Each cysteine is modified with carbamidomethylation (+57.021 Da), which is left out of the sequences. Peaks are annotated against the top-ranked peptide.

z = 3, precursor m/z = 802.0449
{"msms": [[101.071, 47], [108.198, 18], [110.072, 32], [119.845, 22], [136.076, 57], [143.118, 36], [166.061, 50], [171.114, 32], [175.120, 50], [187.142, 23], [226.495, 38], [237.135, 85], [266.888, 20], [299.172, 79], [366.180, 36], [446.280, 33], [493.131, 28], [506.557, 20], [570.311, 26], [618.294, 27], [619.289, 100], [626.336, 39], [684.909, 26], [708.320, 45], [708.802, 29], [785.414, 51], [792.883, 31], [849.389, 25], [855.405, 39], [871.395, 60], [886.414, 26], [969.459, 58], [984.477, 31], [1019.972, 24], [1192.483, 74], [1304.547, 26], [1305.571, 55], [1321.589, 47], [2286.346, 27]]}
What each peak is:
- y7+, 886.414
- y11+, 1321.589
- y17++, 1019.972
- b2+ +VH, 237.135
- b3+ +E, 366.180
- b6+ +LND, 708.320
- b7+ +Y, 871.395
- b8+ +I, 984.477
- y11-NH3+, 1304.547
- H immonium, 110.072
- Y immonium, 136.076
Ranked matches:
1. VHELNDYIVANSYDDTHRDK: 90%
Monoisotopic mass: 2403.1091 Da
Precursor mass error: +1.6 ppm
Bonds covered: 7 of 19
Protein: DNA polymerase alpha-binding protein (CTF4, Q01454)
Residues: 173-192
Taxon: Saccharomyces cerevisiae

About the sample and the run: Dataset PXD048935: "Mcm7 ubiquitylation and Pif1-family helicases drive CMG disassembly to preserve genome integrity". The sample analysed here came from Saccharomyces cerevisiae. The proteins underwent trypsin digestion. Measurements were performed with Orbitrap Exploris 480 as the instrument.